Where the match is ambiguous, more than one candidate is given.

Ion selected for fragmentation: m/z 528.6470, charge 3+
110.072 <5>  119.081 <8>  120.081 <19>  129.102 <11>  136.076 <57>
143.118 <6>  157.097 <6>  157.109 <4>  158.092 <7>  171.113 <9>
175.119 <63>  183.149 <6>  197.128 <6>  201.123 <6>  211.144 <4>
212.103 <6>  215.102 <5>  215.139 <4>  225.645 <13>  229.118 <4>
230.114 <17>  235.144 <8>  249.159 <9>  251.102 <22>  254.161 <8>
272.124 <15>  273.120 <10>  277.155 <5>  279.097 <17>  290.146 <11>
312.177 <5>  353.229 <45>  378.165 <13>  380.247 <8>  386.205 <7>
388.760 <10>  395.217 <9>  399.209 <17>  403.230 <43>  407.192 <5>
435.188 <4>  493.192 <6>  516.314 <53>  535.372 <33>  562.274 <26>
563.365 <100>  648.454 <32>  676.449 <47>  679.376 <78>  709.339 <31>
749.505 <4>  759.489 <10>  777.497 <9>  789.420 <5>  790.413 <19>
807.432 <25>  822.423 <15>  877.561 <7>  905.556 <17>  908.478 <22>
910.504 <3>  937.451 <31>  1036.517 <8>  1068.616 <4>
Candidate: RPVPLLTQYLLDR
How sure: very strong, 99%
PTMs: none | Formula: C73H122N20O19 | Measured neutral mass: 1582.919 Da | Order not fixed by the main ion series: R1-P2
Ion assignments:
m/z 563.37: b5
m/z 679.38: y5
m/z 175.12: y1
m/z 136.08: imm(Y)
m/z 516.31: y4
m/z 676.45: b6
m/z 353.23: b3
m/z 403.23: y3
m/z 535.37: a5
m/z 648.45: a6
m/z 807.43: y6
m/z 908.48: y7
m/z 790.41: y6-NH3
m/z 230.11: int. TQ
m/z 905.56: b8
m/z 225.65: b4²⁺
m/z 290.15: y2
m/z 273.12: y2-NH3
m/z 759.49: b7-H2O
m/z 395.22: y6-H2O²⁺
m/z 249.16: int. YL-CO
m/z 777.50: b7
m/z 254.16: b2
m/z 380.25: b7-H2O²⁺
m/z 877.56: a8
m/z 386.21: y3-NH3
m/z 158.09: y1-NH3
m/z 197.13: int. PV
m/z 201.12: int. LD-CO
m/z 212.10: int. TQ-H2O
m/z 183.15: int. PL-CO
m/z 277.16: int. YL
m/z 789.42: y6-H2O
m/z 749.51: a7
m/z 211.14: int. PL
m/z 229.12: int. LD
m/z 215.14: int. LT
m/z 157.11: y1-H2O
m/z 1068.62: b9

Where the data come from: The peptides come from proteins digested with trypsin. The mass spectrometer used for acquisition was Q Exactive.